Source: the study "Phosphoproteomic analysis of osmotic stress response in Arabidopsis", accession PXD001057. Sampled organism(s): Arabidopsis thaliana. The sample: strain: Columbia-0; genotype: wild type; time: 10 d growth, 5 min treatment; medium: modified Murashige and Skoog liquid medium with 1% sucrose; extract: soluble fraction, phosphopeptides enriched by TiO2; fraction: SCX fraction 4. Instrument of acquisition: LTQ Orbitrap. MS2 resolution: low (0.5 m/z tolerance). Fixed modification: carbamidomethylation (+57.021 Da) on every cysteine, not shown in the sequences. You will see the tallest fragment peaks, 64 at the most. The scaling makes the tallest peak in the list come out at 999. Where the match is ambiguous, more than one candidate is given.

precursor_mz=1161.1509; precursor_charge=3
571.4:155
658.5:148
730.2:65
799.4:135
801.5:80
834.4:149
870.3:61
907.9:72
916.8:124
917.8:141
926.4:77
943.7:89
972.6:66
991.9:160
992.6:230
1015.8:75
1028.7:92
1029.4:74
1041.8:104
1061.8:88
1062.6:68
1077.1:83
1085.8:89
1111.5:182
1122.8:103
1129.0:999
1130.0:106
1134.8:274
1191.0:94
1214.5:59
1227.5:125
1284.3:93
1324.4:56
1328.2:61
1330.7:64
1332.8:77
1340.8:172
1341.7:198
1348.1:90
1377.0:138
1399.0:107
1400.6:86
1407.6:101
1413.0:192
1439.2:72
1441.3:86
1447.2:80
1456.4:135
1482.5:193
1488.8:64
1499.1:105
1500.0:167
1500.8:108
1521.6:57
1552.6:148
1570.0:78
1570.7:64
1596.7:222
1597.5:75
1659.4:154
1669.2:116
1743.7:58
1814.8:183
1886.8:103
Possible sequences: not identified
Measured neutral mass: 3480.431 Da